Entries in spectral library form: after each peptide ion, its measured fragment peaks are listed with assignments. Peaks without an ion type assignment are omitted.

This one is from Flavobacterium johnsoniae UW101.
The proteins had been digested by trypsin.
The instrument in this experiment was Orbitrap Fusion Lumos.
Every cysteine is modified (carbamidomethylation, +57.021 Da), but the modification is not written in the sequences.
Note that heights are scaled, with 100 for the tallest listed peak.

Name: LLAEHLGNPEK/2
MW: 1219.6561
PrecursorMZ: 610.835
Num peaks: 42
129.102 55 y1-18
130.086 13 y1-17
147.112 27 y1
173.092 3 int(AE-28)
199.108 6 int(PE-28)
199.180 72 a2
201.086 5 int(AE)
227.102 13 int(PE)
227.175 51 b2
249.098 5 int(EH-18)
251.150 8 int(HL)
258.144 4 y2-18
267.108 5 int(EH)
276.155 6 y2
298.212 16 b3
338.147 12 int(AEH)
355.198 4 y3-18
373.208 41 y3
397.711 18 y7^2
422.215 12 int(HLGN)
451.230 12 int(LAEH)
453.227 6 y8-18^2
462.234 7 y8^2
487.252 7 y4
497.751 41 y9^2
536.319 7 a5
544.273 50 y5
554.293 30 y10^2
564.313 20 b5
649.402 4 a6
657.356 47 y6
677.397 18 b6
734.420 7 b7
776.407 3 y7-18
794.415 47 y7
820.469 6 a8
831.437 3 b8-17
848.462 42 b8
905.446 8 y8-18
994.494 100 y9
1074.555 15 b10
1107.579 11 y10
Certainty: 99%

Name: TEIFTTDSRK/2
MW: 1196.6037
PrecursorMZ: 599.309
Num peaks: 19
120.080 9 imm. F
129.102 16 y1-18
147.113 8 y1
189.087 11 int(TD-28)
203.103 39 a2
217.081 14 int(TD)
231.098 100 b2
233.165 14 int(IF-28)
261.159 6 int(IF)
344.182 20 b3
390.247 25 y3
427.721 6 y7^2
505.273 6 y4
606.323 14 y5
689.357 7 y6-18
707.369 55 y6
836.425 6 y7-18
854.436 91 y7
967.521 41 y8
Certainty: 99%

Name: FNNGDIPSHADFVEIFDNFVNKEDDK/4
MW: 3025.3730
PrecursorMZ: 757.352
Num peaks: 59
172.071 37 int(NG)
209.103 11 int(HA)
219.149 15 int(FV-28)
229.118 11 int(DI)
230.077 16 int(DN)
234.124 41 a2
235.107 11 int(DF-28)
243.145 16 int(NK)
245.092 62 b2-17
247.143 13 int(FV)
262.119 100 b2
262.140 87 y2
263.103 32 int(DF)
287.099 44 int(NGD)
322.151 11 int(PSH)
324.131 19 int(HAD)
372.191 14 int(NKE)
376.161 13 b3
376.187 22 int(FVE)
377.145 20 int(FDN)
377.168 25 y3
393.188 15 int(PSHA)
487.216 20 int(NKED)
488.200 32 y4-18
491.212 17 int(DFVE)
497.746 12 y8^2
506.210 27 y4
508.216 58 int(PSHAD)
531.185 17 b5-17
554.768 28 y9^2
612.284 11 y10^2
634.305 45 y5
655.284 35 int(PSHADF)
685.821 21 y11^2
699.309 23 b13-17^2
728.008 17 y18^3
731.324 29 y6-17
748.348 100 y6
789.373 35 y20^3
847.413 96 y7
964.419 11 b9-18
987.464 15 y16^2
994.482 44 y8
1022.976 12 y17^2
1023.477 24 y17^2 13C
1091.509 35 y18^2
1108.527 54 y9
1151.482 16 b11-17
1152.479 17 b11-17 13C
1183.551 50 y20^2
1206.527 26 y10-17
1223.557 78 y10
1315.580 13 b12
1353.607 32 y11-17
1370.623 78 y11
1396.622 13 b13-18
1483.712 26 y12
1612.752 14 y13
1613.752 16 y13 13C
Certainty: 99%

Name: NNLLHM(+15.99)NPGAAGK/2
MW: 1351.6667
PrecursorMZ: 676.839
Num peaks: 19
129.102 30 y1-18
130.086 17 y1-17
147.113 20 y1
204.134 45 y2
212.066 26 b2-17
229.093 94 b2
275.171 49 y3
342.177 100 b3
500.281 58 y6
562.795 26 y11^2
644.841 52 parent-64^2
668.323 23 parent-17^2
697.363 31 y8-64
761.358 17 y8
834.421 54 y9-64
853.398 27 b7
898.418 40 y9
1011.498 19 y10
1078.507 22 b10
Certainty: 99%